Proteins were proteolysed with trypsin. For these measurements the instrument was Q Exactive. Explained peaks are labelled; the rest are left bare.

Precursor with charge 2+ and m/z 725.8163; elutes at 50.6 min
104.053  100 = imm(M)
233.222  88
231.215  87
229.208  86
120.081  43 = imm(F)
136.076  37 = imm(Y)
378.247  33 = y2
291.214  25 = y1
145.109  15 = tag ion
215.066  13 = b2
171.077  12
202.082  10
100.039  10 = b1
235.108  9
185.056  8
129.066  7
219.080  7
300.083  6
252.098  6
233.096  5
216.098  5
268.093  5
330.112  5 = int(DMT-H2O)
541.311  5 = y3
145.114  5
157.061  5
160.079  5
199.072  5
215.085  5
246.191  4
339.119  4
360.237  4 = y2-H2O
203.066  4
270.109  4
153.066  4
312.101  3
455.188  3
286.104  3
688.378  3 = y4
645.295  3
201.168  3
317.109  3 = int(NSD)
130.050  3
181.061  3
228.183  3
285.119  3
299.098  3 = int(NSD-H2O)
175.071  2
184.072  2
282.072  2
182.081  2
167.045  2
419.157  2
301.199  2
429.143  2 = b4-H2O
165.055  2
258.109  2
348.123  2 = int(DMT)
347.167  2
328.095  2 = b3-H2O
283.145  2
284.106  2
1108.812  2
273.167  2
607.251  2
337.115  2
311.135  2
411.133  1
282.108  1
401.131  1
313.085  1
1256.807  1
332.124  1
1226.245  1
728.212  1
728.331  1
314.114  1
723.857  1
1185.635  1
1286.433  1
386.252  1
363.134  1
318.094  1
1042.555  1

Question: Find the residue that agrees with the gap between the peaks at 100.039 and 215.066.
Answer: The two peaks differ by 115.027; this matches aspartate (D), residue mass 115.027.

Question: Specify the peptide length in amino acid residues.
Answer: 11 residues in total.

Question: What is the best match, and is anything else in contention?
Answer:
- [Acetyl]-GDMTNSDFYSK[iTRAQ4plex] (confidence 0.99)

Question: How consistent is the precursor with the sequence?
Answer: Taking 725.8175 as the calculated m/z, the error equals -1.6 ppm.